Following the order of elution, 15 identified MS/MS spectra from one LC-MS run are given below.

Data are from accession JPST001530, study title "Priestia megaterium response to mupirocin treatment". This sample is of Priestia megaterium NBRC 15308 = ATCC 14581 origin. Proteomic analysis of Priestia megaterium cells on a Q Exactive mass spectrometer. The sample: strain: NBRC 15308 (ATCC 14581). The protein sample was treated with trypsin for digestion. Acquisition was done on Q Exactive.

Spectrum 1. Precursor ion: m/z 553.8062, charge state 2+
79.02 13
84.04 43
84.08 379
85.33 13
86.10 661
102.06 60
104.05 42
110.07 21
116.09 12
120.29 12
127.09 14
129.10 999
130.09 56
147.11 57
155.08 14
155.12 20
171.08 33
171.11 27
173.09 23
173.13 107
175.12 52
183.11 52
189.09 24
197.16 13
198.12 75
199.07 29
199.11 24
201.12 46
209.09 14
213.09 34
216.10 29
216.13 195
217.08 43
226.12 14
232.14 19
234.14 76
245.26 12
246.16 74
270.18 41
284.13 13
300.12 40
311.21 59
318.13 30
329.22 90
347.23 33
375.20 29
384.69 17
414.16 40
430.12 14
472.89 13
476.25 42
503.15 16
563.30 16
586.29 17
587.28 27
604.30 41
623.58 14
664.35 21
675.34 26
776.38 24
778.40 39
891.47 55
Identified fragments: imm(E-H2O) at 84.04; imm(K-NH3) at 84.08; imm(L/I) at 86.10; imm(E) at 102.06; y1-H2O at 129.10; y1-NH3 at 130.09; y1 at 147.11; b2-H2O at 198.12; b2-NH3 at 199.11; b2 at 216.13; y2 at 234.14; internal TSE-H2O at 300.12; b3-H2O at 311.21; internal TSE at 318.13; b3 at 329.22; y3 at 347.23; y5 at 563.30; y6 at 664.35; y7 at 778.40; y8 at 891.47
First choice: SKINTSEISK
Confidence: 99%
Alternatives: nothing close
Monoisotopic mass: 1105.5979 Da; Source protein: Heparinase II/III-like family protein (BG04_3375, A0A0B6AMV6); Measured neutral mass: 1105.598 Da
Probably mixed in: ISETAQTEAR, charge 2, m/z 553.28; its peaks: y1 at 175.12; b2 at 201.12; y2 at 246.16; y3 at 375.20; y4 at 476.25; y5 at 604.30; y6 at 675.34; y7 at 776.38

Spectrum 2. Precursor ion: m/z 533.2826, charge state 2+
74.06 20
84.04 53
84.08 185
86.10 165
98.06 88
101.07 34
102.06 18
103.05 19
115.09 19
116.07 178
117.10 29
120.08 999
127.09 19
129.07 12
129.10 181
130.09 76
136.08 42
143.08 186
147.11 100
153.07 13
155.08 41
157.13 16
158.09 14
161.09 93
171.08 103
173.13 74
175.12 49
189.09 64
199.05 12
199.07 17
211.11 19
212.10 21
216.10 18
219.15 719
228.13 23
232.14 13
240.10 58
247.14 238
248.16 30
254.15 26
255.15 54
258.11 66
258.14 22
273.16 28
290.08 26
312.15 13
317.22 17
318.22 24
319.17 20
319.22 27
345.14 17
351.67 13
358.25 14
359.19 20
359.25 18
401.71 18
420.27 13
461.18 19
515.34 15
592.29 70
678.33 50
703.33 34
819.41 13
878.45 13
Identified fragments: imm(T) at 74.06; imm(E-H2O) at 84.04; imm(K-NH3) at 84.08; imm(Q) at 101.07; imm(E) at 102.06; imm(F) at 120.08; y1-H2O at 129.10; y1-NH3 at 130.09; y1 at 147.11; internal TN at 216.10; a2 at 219.15; internal VQ at 228.13; b2 at 247.14; y2 at 248.16; a3 at 318.22; internal TNE at 345.14; y6-H2O++ at 351.67; y3-H2O at 359.19; y5 at 592.29; y6-NH3 at 703.33; y7 at 819.41
First choice: VFVQTNETK
Confidence: 99%
Alternatives: nothing close
Monoisotopic mass: 1064.5502 Da; Source protein: Glycosyl transferases group 1 family protein (BG04_3407, A0A0B6ADU0); Measured neutral mass: 1064.551 Da

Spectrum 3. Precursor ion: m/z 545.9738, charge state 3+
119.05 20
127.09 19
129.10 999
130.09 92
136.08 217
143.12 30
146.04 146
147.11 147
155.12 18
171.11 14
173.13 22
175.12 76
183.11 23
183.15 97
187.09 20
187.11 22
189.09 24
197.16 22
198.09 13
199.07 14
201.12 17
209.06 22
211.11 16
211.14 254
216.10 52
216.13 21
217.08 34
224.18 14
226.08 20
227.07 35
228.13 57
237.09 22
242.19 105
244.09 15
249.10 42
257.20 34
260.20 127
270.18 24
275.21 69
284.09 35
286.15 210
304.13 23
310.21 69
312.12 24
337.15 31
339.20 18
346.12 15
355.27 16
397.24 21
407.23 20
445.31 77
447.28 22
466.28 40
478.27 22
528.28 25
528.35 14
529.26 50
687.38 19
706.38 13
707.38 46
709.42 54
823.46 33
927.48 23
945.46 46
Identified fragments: y1-H2O at 129.10; y1-NH3 at 130.09; imm(Y) at 136.08; y1 at 147.11; b2-H2O at 224.18; b2 at 242.19; y2-H2O at 257.20; y2 at 275.21; b3 at 355.27; b7++ at 407.23; y4 at 445.31; y5-H2O at 528.35; y6 at 709.42; y7 at 823.46; b8 at 927.48
First choice: IKLNTNENYTGLKK
Confidence: 99%
Alternatives: nothing close
Monoisotopic mass: 1634.8992 Da; Source protein: Lipoyl synthase (lipA, A0A0B6AIQ5); Measured neutral mass: 1634.900 Da

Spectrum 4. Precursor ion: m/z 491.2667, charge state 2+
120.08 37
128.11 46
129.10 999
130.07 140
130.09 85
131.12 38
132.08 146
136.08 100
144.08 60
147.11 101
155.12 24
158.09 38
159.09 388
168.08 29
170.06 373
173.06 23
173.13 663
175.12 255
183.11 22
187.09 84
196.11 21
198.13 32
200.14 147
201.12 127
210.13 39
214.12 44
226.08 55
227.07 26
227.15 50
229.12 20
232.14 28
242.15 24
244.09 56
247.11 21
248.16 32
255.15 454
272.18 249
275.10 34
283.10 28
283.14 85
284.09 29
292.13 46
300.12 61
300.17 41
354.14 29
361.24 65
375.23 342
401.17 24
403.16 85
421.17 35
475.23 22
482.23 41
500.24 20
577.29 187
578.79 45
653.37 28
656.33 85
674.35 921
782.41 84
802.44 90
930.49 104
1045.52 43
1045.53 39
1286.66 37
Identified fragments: y1-H2O at 129.10; y1-NH3 at 130.09; imm(Y) at 136.08; y1 at 147.11; a2 at 173.13; b2-H2O at 183.11; b2 at 201.12; y2 at 248.16; y3 at 361.24
First choice: TVEYQLTK
Confidence: 95%
Alternatives: nothing close
Monoisotopic mass: 980.5179 Da; Source protein: Tetratricopeptide (TPR) repeat family protein (BG04_2590, A0A0B6A8Q8); Measured neutral mass: 980.519 Da
Probably mixed in: WLQDGAKPSDTVR, charge 3, m/z 491.59; its peaks: y1 at 175.12; b2 at 300.17; y3 at 375.23; y5 at 577.29; y6 at 674.35; y7 at 802.44; y10 at 1045.53; y12 at 1286.66

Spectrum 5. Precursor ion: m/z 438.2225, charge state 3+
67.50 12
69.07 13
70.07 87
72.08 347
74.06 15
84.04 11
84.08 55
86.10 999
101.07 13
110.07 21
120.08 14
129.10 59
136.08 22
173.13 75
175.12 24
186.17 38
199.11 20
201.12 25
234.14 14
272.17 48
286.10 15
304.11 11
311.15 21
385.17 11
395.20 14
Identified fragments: imm(P) at 70.07; a1 at 74.06; imm(E-H2O) at 84.04; imm(K-NH3) at 84.08; imm(L/I) at 86.10; imm(Y) at 136.08; y1 at 175.12; y5++ at 311.15; y3 at 395.20
First choice: TKGYEIPEYGR
Confidence: 90%
Alternatives: nothing close
Monoisotopic mass: 1311.6459 Da; Source protein: DNA gyrase subunit A (gyrA, A0A0B6ALX9); Measured neutral mass: 1311.646 Da

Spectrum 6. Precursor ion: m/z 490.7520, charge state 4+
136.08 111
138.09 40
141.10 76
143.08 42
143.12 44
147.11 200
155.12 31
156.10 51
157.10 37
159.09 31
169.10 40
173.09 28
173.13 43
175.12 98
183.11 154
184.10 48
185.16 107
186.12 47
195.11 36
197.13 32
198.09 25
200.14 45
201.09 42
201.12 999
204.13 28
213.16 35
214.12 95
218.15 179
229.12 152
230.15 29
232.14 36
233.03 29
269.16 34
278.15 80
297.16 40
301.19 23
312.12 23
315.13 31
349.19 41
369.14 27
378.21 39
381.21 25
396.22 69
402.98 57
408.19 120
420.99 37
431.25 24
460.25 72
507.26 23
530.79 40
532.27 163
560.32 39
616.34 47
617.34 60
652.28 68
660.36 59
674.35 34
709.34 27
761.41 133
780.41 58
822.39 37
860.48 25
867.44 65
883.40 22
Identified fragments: y1 at 147.11; internal EA-CO at 173.09; internal GK at 186.12; y2-H2O at 200.14; internal EA at 201.09; a2 at 201.12; y2 at 218.15; b2 at 229.12; internal TK at 230.15; internal TKA at 301.19; internal ANE at 315.13; y7++ at 381.21; y10++ at 530.79; y5 at 532.27; y6 at 660.36; y7 at 761.41; y8 at 860.48; b8-NH3 at 883.40
First choice: DLEGKVEEAEVTKANEAK
Confidence: 90%
Alternatives: nothing close
Monoisotopic mass: 1958.9797 Da; Source protein: Chaperone protein DnaK (dnaK, P05646); Measured neutral mass: 1958.979 Da

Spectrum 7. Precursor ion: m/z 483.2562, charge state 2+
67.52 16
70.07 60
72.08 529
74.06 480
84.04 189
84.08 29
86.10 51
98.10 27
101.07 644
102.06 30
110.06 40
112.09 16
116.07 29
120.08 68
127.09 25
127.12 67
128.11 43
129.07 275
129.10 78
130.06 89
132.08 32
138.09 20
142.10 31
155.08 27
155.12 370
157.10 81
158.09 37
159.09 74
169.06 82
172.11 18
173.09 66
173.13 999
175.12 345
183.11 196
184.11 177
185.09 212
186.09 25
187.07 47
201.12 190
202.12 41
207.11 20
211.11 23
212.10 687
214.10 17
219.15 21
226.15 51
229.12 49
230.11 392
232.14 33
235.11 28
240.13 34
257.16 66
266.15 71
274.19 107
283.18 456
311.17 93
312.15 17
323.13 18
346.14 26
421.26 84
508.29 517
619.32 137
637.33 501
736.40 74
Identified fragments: imm(V) at 72.08; imm(T) at 74.06; imm(E-H2O) at 84.04; a2 at 101.07; imm(E) at 102.06; imm(R-NH3) at 112.09; imm(F) at 120.08; b2 at 129.07; internal AT-H2O at 155.08; y1-NH3 at 158.09; internal AT at 173.09; internal TV-CO at 173.13; y1 at 175.12; internal TV-H2O at 183.11; internal TV at 201.12; a3 at 202.12; internal SF-CO at 207.11; internal VE-H2O at 211.11; b3-H2O at 212.10; internal VE at 229.12; b3 at 230.11; internal SF at 235.11; y2-NH3 at 257.16; y2 at 274.19; b4-H2O at 311.17; y3 at 421.26; y4 at 508.29; y5-H2O at 619.32; y5 at 637.33; y6 at 736.40
First choice: GATVESFVR
Confidence: 99%
Alternatives: nothing close
Monoisotopic mass: 964.4978 Da; Source protein: Elongation factor Ts (tsf, A0A0B6AK42); Measured neutral mass: 964.498 Da

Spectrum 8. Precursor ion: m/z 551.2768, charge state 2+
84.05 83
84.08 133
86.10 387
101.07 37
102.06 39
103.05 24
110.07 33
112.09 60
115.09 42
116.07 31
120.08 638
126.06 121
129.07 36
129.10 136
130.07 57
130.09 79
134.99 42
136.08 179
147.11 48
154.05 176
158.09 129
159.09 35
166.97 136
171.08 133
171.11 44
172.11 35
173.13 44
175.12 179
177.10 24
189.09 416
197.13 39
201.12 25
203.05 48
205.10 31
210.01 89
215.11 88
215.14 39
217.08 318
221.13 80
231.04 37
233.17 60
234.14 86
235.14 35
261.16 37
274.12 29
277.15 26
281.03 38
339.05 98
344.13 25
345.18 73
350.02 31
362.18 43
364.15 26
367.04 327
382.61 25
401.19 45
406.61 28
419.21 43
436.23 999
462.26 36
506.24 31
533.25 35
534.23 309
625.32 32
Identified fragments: imm(E-H2O) at 84.05; imm(K-NH3) at 84.08; imm(L/I) at 86.10; imm(E) at 102.06; imm(F) at 120.08; y1-H2O at 129.10; y1-NH3 at 130.09; imm(Y) at 136.08; y1 at 147.11; a2 at 189.09; b2 at 217.08; y2 at 234.14; y3-H2O at 345.18; b3 at 364.15; y4 at 462.26; y5 at 625.32
First choice: SEFLYVESK
Confidence: 99%
Alternatives: nothing close
Monoisotopic mass: 1100.5390 Da; Source protein: Branched-chain amino acid aminotransferase (BG04_2766, A0A0B6AHD1); Measured neutral mass: 1100.539 Da

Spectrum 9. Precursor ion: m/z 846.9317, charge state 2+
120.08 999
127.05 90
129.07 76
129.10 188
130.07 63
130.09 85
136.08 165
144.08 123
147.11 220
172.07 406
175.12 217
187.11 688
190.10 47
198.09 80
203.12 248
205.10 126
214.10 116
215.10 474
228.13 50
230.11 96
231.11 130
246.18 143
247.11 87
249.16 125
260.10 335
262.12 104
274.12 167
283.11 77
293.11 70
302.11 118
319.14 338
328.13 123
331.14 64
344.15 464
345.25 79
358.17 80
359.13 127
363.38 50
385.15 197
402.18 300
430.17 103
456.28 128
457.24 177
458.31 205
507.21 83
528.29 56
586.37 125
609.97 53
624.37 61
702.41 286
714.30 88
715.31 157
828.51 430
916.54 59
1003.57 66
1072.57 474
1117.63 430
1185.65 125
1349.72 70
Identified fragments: imm(F) at 120.08; y1-H2O at 129.10; y1-NH3 at 130.09; a2 at 144.08; y1 at 147.11; b2 at 172.07; y2 at 246.18; internal GFG at 262.12; b3-NH3 at 302.11; b3 at 319.14; y3 at 345.25; internal TQQ at 358.17; b4-NH3 at 359.13; b5-NH3 at 430.17; y4-NH3 at 456.28; internal TQQV at 457.24; y6 at 702.41; y8 at 916.54; y9 at 1003.57; y11 at 1117.63
First choice: NGFGAEGGSTITQQVVK
Confidence: 99%
Alternatives: nothing close
Monoisotopic mass: 1691.8479 Da; Source protein: Penicillin-binding protein 1A/1B (ponA, A0A0B6AZ34); Measured neutral mass: 1691.849 Da

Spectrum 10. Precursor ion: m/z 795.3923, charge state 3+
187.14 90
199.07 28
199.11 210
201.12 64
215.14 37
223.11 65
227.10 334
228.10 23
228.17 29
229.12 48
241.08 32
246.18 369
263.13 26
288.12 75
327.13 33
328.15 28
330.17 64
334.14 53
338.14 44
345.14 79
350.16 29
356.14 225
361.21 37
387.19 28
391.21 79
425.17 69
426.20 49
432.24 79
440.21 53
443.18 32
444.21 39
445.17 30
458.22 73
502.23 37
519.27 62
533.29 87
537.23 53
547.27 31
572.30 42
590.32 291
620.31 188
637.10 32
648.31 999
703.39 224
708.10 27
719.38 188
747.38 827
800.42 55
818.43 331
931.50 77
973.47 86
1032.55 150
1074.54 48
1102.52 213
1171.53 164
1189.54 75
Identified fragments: internal TI-CO at 187.14; internal PE-CO at 199.11; internal EV-CO at 201.12; internal TI at 215.14; internal PE at 227.10; y2-H2O at 228.17; internal EV at 229.12; y2 at 246.18; internal TAD at 288.12; internal TID at 330.17; internal PEE-H2O at 338.14; internal GTAD at 345.14; internal PEE at 356.14; y3 at 361.21; internal DLGT at 387.19; b3 at 391.21; y4 at 432.24; internal PEES at 443.18; b4 at 519.27; y5 at 533.29; y6-H2O at 572.30; y6 at 590.32; a5 at 620.31; b5 at 648.31; y7 at 703.39; a6 at 719.38; b6 at 747.38; y8-H2O at 800.42; y8 at 818.43; y9 at 931.50; b8 at 973.47; y10 at 1032.55; b9 at 1102.52; b10-H2O at 1171.53; b10 at 1189.54
First choice: SFRQEVPEESYTIDLGTADVK
Confidence: 99%
Alternatives: nothing close
Monoisotopic mass: 2383.1543 Da; Source protein: Pyruvate dehydrogenase E1 component subunit beta (pdhB, A0A0B6ARG6); Measured neutral mass: 2383.155 Da

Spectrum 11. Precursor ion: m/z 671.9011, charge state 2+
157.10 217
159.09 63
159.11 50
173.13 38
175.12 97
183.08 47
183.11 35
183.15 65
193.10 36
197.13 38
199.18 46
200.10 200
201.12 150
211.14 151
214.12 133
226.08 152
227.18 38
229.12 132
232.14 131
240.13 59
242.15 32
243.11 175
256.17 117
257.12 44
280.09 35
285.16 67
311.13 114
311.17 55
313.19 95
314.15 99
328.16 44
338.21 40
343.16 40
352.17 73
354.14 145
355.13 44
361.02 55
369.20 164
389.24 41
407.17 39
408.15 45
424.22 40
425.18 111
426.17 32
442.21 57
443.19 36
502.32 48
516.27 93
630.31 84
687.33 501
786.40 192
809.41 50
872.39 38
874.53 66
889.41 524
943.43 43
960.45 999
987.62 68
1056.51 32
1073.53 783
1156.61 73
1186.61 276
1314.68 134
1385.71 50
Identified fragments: b2 at 214.12; b3 at 285.16; y3 at 389.24; y4 at 502.32; y8 at 874.53; y9 at 987.62
First choice: VNAALSTAILLEK
Confidence: 90%
Alternatives: nothing close
Monoisotopic mass: 1341.7868 Da; Source protein: 5'-methylthioadenosine/S-adenosylhomocysteine nucleosidase (mtnN, A0A0B6AI71); Measured neutral mass: 1341.788 Da
Probably mixed in: GVVENQAQIIACVGNFHGR, charge 3, m/z 671.34; its peaks: b2 at 157.10; y1 at 175.12; y2 at 232.14; b3 at 256.17; y3 at 369.20; y4 at 516.27; y5 at 630.31; y6 at 687.33; y7 at 786.40; y8 at 889.41; y9 at 960.45; y10 at 1073.53; y11 at 1186.61; y12 at 1314.68; y13 at 1385.71

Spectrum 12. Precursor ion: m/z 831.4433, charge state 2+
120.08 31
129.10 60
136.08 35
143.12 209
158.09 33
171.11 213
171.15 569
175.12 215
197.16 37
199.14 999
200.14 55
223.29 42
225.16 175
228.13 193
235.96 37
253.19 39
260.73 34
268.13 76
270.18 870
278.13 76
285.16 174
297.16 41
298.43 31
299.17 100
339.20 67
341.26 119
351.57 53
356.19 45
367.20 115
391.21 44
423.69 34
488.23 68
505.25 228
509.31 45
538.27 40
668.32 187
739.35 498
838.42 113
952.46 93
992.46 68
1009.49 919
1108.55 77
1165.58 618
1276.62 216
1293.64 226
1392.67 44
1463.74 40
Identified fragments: imm(Y) at 136.08; internal VA-CO at 143.12; y1-NH3 at 158.09; internal VA at 171.11; a2 at 171.15; y1 at 175.12; b2 at 199.14; internal VQ-CO at 200.14; internal VQ at 228.13; b3 at 270.18; y2 at 278.13; internal VQG at 285.16; internal AVQ at 299.17; internal AVQG at 356.19; y3 at 391.21; y4-NH3 at 488.23; y4 at 505.25; y5 at 668.32; y6 at 739.35; y7 at 838.42; y8 at 952.46; y9-NH3 at 992.46; y9 at 1009.49; y10 at 1108.55; y11 at 1165.58; y12-NH3 at 1276.62; y12 at 1293.64; y14 at 1463.74
First choice: VVAVQGVGNVAYNLCR
Confidence: 99%
Alternatives: nothing close
Monoisotopic mass: 1660.8719 Da; Source protein: Leucine dehydrogenase (ldh, A0A0B6AUL4); Measured neutral mass: 1660.872 Da

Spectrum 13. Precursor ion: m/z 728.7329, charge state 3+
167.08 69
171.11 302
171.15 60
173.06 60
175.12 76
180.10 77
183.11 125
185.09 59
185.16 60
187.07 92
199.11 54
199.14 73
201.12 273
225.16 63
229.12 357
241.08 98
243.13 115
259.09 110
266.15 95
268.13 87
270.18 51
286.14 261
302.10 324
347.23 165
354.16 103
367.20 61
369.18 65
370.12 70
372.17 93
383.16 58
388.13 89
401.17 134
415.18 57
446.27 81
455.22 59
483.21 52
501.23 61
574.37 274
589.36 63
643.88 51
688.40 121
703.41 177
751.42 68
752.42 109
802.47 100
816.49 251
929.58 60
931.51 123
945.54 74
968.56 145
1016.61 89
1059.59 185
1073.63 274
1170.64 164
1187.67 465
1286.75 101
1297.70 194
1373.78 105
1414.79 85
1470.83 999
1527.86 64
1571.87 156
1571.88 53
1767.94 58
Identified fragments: internal PS-H2O at 167.08; internal GI at 171.11; internal VV-CO at 171.15; internal DG at 173.06; internal PS at 185.09; internal GE at 187.07; internal TP at 199.11; internal VV at 199.14; a2 at 201.12; b2 at 229.12; internal LE at 243.13; b3-H2O at 268.13; b3 at 286.14; internal DGE at 302.10; internal DGEV at 401.17; b4 at 415.18; y5 at 574.37; y12++ at 643.88; y6 at 703.41; y7 at 816.49; y8 at 929.58; y9 at 1016.61; y10 at 1073.63; y11-NH3 at 1170.64; y11 at 1187.67; y12 at 1286.75; y13 at 1373.78; y14 at 1470.83; y15 at 1571.87
First choice: IDGEVVTPSVNGSILEGITRK
Confidence: 99%
Alternatives: nothing close
Monoisotopic mass: 2183.1798 Da; Source protein: Branched-chain-amino-acid aminotransferase (ilvE, A0A0B6AH93); Measured neutral mass: 2183.177 Da

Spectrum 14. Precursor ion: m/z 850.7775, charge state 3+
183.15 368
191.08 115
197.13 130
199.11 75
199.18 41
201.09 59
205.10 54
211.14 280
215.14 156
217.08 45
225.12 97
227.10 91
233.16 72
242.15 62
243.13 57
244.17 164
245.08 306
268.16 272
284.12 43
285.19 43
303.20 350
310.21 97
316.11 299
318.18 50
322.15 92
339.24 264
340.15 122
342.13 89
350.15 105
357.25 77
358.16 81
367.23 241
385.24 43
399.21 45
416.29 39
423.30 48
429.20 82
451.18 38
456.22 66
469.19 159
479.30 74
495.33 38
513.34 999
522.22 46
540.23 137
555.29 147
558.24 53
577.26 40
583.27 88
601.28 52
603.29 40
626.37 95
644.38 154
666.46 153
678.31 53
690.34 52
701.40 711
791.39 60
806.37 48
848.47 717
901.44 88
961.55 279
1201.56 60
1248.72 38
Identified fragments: internal PI-CO at 183.15; internal EA at 201.09; internal FG at 205.10; internal PI at 211.14; a2 at 215.14; internal DE-CO at 217.08; b2-H2O at 225.12; internal LQ at 242.15; b2 at 243.13; internal DE at 245.08; internal PIG at 268.16; y3-H2O at 285.19; y3 at 303.20; internal DEA at 316.11; internal FGL at 318.18; b3-H2O at 340.15; b3 at 358.16; internal PIGV at 367.23; internal GMPI at 399.21; y4 at 416.29; internal LDEA at 429.20; b4-H2O at 469.19; y5 at 513.34; b5-H2O at 540.23; b5 at 558.24; y6 at 644.38; y7 at 701.40; y8 at 848.47; y9 at 961.55
First choice: ELDEALQTKDEFGLLFGMPIGVK
Confidence: 90%
Alternatives: nothing close
Monoisotopic mass: 2549.3087 Da; Source protein: Glutamyl-tRNA(Gln) amidotransferase subunit A (gatA, A0A0B6ATW1); Measured neutral mass: 2549.311 Da

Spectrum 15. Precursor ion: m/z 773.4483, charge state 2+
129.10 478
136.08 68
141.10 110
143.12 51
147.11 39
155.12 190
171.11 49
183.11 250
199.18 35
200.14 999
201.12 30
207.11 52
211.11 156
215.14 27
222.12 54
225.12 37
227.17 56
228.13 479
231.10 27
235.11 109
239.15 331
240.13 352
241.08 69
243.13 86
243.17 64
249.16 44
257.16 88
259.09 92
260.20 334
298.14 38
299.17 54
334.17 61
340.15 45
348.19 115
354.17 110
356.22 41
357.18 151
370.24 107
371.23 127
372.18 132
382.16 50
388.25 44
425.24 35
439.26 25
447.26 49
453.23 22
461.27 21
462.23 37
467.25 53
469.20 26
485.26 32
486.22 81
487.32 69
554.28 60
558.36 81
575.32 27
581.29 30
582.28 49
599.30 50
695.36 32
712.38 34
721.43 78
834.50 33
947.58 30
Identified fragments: imm(Y) at 136.08; internal AV-CO at 143.12; internal AV at 171.11; internal LL-CO at 199.18; a2 at 200.14; internal YA-CO at 207.11; b2-NH3 at 211.11; internal IE-CO at 215.14; internal IE-H2O at 225.12; internal LL at 227.17; b2 at 228.13; internal EE-CO at 231.10; internal YA at 235.11; internal EE-H2O at 241.08; internal IE at 243.13; y2-NH3 at 243.17; internal QK at 257.16; internal EE at 259.09; y2 at 260.20; internal AVQ at 299.17; internal YAV at 334.17; b3-NH3 at 340.15; internal LYA at 348.19; internal IEE-H2O at 354.17; internal ELL at 356.22; b3 at 357.18; y3-H2O at 370.24; y3-NH3 at 371.23; internal IEE at 372.18; y3 at 388.25; internal LYAV at 447.26; internal LLYA at 461.27; internal YAVQ at 462.23; b4-NH3 at 469.20; internal IEEL at 485.26; b4 at 486.22; y4 at 487.32; y5 at 558.36; b5-H2O at 581.29; b5-NH3 at 582.28; b5 at 599.30; b6-NH3 at 695.36; b6 at 712.38; y6 at 721.43; y7 at 834.50; y8 at 947.58
First choice: NIEELLLYAVQKL
Confidence: 99%
Alternatives: nothing close
Monoisotopic mass: 1544.8814 Da; Source protein: DNA binding, excisionase family domain protein (BG04_5924, A0A0B6B0J0); Measured neutral mass: 1544.882 Da